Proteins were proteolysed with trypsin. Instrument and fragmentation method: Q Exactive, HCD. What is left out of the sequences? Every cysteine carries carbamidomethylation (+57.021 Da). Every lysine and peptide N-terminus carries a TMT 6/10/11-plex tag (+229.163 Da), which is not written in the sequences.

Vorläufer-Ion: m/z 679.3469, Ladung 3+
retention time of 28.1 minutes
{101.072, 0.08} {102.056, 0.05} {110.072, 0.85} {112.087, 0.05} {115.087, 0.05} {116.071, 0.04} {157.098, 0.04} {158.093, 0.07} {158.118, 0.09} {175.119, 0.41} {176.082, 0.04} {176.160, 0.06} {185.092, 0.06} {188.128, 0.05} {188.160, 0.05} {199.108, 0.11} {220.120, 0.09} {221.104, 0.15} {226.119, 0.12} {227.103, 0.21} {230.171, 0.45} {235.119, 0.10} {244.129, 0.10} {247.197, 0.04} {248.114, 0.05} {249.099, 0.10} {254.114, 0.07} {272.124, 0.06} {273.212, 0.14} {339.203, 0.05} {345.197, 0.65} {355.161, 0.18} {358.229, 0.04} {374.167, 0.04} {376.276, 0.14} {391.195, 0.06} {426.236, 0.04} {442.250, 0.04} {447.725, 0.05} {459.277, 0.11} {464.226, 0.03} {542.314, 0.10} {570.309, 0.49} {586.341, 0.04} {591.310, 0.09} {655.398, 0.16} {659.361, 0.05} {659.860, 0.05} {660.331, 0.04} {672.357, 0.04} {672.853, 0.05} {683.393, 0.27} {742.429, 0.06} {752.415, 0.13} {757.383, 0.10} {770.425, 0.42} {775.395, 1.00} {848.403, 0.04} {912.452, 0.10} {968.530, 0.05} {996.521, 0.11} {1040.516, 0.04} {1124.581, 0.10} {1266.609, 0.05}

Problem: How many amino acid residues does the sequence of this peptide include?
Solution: It contains 16 residues.

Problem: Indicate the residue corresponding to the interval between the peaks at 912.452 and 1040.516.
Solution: Observed difference: 128.064. Matching residue: glutamine (Q). Residue mass: 128.059.

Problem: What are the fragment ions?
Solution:
| m/z | ion |
|---|---|
| 175.119 | y1 |
| 391.195 | y3 |
| 591.310 | y5 |
| 775.395 | y7 |
| 912.452 | y8 |
| 1040.516 | y9 |
| 1266.609 | y11 |
| 345.197 | b1 |
| 442.250 | b2 |
| 570.309 | b3 |
| 683.393 | b4 |
| 770.425 | b5 |
| 996.521 | b7 |
| 1124.581 | b8 |
| 158.093 | y1-NH3 |
| 374.167 | y3-NH3 |
| 244.129 | y4-NH3++ |
| 660.331 | y6-H2O |
| 757.383 | y7-H2O |
| 447.725 | y8-H2O++ |
| 752.415 | b5-H2O |
| 542.314 | a3 |
| 655.398 | a4 |
| 742.429 | a5 |
| 968.530 | a7 |
| 157.098 | int SP-CO |
| 185.092 | int SP |
| 199.108 | int PE-CO |
| 226.119 | int PQ |
| 227.103 | int PE |
| 235.119 | int HP |
| 254.114 | int PSS-H2O |
| 272.124 | int PSS |
| 339.203 | int PQL |
| 355.161 | int PEQ |
| 426.236 | int PQLS |
| 101.072 | imm. Q |
| 102.056 | imm. E |
| 110.072 | imm. H |
| 112.087 | imm. R-NH3 |
| 230.171 | whole tag |

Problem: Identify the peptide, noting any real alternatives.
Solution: DPQLSPEQHPSSLSER (prob. 99%)

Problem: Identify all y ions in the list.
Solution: y1, y3, y5, y7, y8, y9 and y11.